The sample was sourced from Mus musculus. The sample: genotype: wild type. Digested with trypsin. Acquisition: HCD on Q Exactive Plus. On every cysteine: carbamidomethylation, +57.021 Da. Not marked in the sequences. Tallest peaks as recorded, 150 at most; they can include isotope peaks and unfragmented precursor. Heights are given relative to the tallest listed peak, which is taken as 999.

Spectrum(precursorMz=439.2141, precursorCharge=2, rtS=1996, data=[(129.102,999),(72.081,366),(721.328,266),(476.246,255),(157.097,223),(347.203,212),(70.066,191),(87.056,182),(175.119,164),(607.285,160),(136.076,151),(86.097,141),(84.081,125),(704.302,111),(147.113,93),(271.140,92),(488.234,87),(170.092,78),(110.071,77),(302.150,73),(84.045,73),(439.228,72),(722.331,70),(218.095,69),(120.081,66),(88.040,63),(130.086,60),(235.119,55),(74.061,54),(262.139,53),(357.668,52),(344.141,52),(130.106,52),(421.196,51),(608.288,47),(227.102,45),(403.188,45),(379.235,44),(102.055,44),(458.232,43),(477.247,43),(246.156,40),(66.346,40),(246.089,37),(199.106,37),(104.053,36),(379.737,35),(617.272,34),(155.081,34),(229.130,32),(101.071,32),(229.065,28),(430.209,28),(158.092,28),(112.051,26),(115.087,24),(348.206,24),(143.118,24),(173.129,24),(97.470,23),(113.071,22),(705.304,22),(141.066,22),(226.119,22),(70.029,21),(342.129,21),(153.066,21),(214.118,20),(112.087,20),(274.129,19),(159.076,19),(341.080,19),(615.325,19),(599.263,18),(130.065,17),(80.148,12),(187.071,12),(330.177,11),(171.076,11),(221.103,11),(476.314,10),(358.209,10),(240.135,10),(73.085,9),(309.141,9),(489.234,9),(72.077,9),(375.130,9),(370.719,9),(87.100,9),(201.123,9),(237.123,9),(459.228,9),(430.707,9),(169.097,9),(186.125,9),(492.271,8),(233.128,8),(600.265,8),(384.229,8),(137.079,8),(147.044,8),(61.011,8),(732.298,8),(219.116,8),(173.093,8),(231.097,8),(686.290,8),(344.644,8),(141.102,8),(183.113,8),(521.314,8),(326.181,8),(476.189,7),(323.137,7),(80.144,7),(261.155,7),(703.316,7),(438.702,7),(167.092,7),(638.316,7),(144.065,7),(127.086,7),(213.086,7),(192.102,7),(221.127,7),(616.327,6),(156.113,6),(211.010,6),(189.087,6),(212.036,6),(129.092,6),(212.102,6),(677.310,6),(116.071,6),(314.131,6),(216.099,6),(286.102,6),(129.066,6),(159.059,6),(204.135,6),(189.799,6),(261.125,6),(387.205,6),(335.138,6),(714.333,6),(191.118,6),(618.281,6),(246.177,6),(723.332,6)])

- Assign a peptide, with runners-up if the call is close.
  GVNMETAR
How sure: secure, 99%

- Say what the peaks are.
  175.119: y1+ | 246.156: y2+ | 347.203: y3+ | 476.246: y4+ | 607.285: y5+ | 721.328: y6+ | 157.097: b2+ | 271.140: b3+ | 158.092: y1-NH3+ | 229.130: y2-NH3+ | 330.177: y3-NH3+ | 458.232: y4-H2O+ | 704.302: y6-NH3+ | 129.102: a2+ | 430.209: parent-H2O++ | 155.081: TA-H2O internal | 173.093: TA internal | 186.125: VN-CO internal | 213.086: ET-H2O internal | 214.118: VN internal | 218.095: NM-CO internal | 231.097: ET internal | 246.089: NM internal | 375.130: NME internal | 72.081: imm. V | 74.061: imm. T | 84.045: imm. E-H2O | 87.056: imm. N | 102.055: imm. E | 104.053: imm. M | 112.087: imm. R-NH3 | 73.085: imm. V 13C | 130.106: a2+ 13C | 348.206: y3+ 13C | 430.707: parent-H2O++ 13C | 477.247: y4+ 13C | 608.288: y5+ 13C | 705.304: y6-NH3+ 13C | 722.331: y6+ 13C | 723.332: y6+ 13C2